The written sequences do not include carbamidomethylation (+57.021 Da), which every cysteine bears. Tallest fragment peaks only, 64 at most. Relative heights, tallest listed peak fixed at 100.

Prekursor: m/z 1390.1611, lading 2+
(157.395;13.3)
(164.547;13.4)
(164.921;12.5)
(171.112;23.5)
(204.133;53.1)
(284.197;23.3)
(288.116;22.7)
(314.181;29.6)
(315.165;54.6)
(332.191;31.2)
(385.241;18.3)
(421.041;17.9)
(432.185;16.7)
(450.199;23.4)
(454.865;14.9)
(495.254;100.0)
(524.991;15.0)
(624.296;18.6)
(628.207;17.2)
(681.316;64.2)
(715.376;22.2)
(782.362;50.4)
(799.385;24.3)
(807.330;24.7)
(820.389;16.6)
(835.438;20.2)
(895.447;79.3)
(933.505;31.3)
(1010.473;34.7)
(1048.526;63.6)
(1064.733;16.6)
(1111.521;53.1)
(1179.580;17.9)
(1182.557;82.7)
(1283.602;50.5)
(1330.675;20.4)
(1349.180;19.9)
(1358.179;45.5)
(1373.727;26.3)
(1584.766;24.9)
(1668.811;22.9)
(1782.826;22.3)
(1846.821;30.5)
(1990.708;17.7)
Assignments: y2 +GK at 204.133 | y3 +Q at 332.191 | y4 +Y at 495.254 | y5 +E at 624.296 | y6 +G at 681.316 | y7 +T at 782.362 | y8 +L at 895.447 | y9 +D at 1010.473 | y10 +T at 1111.521 | y11 +A at 1182.557 | y12 +T at 1283.602 | y15 +TSL at 1584.766 | y17 +DM[Oxidation] at 1846.821 | b1 +[Acetyl]-K at 171.112 | b2 +L at 284.197 | b3 +T at 385.241 | b9 at 933.505 | b10 +D at 1048.526 | b15++ at 799.385 | b16 +A at 1668.811 | y3-H2O at 314.181 | y3-NH3 at 315.165 | y17-CH4SO at 1782.826 | b7-H2O at 715.376 | internal ATD at 288.116
Candidates:
- [Acetyl]-KLTGGSFTVDM[Oxidation]TSLTATDLTGEYQGK (confidence 90%)
Molecular formula: C119H191N29O45S | Theoretical neutral mass: 2778.3270 Da | Mass error: -6.9 ppm | Bonds covered: 17 of 25 | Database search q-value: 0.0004 | Protein match: Lipid/polyisoprenoid-binding YceI-like domain-containing protein (Fjoh_4888, A5FA81) | Precursor neutral mass: 2778.308 Da

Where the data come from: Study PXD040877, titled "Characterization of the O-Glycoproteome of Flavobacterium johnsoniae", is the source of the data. Source organism: Flavobacterium johnsoniae UW101. Conditions of this sample: strain: UW101; material: soluble fraction; extract: SDS-PAGE gel bands, trypsin digest. Digested with trypsin. Spectra from Orbitrap Fusion Lumos.